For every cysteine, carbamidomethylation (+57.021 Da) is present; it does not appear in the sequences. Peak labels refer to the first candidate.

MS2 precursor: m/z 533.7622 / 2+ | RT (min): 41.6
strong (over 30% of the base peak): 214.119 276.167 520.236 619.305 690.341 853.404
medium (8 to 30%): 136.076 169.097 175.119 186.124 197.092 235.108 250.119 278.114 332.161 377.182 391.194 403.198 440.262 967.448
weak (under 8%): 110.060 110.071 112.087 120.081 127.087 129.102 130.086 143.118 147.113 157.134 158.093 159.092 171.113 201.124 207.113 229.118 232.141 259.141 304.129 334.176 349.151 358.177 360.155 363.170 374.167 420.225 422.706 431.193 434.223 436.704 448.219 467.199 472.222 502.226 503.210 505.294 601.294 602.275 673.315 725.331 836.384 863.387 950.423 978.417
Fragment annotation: 175.119 (y1), 276.167 (y2), 391.194 (y3), 520.236 (y4), 619.305 (y5), 690.341 (y6), 853.404 (y7), 967.448 (y8), 214.119 (b2), 377.182 (b3), 448.219 (b4), 158.093 (y1-NH3), 259.141 (y2-NH3), 374.167 (y3-NH3), 502.226 (y4-H2O), 503.210 (y4-NH3), 601.294 (y5-H2O), 602.275 (y5-NH3), 673.315 (y6-NH3), 836.384 (y7-NH3), 950.423 (y8-NH3), 197.092 (b2-NH3), 360.155 (b3-NH3), 431.193 (b4-NH3), 186.124 (a2), 420.225 (a4), 143.118 (AV-CO internal), 171.113 (AV internal), 201.124 (VE-CO internal), 207.113 (YA-CO internal), 229.118 (VE internal), 235.108 (YA internal), 250.119 (NY-CO internal), 278.114 (NY internal), 334.176 (YAV internal), 349.151 (NYA internal), 112.087 (R-NH3 immonium), 136.076 (Y immonium)
ID: VNYAVEDTR (0.99)
Modified residues: none; Elemental formula: C45H71N13O17; Calculated mass: 1065.5091 Da; Precursor error: +0.7 ppm; Matched intensity: 82%; From protein: DNA-directed RNA polymerase subunit alpha (rpoA, A0A857DEH5); Residues: 176-184; Organism: Dehalobacter restrictus

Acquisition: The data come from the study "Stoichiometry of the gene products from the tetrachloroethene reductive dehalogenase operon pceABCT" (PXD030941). The specimen is from Dehalobacter restrictus. Cell-free extracts and soluble and membrane fractions from cultures grown on H2 with tetrachloroethene were analysed by discovery shotgun proteomics. These runs guided peptide selection for a targeted, heavy-peptide quantification. The digestion used trypsin. Instrument: Orbitrap Exploris 480 (fragmentation by HCD).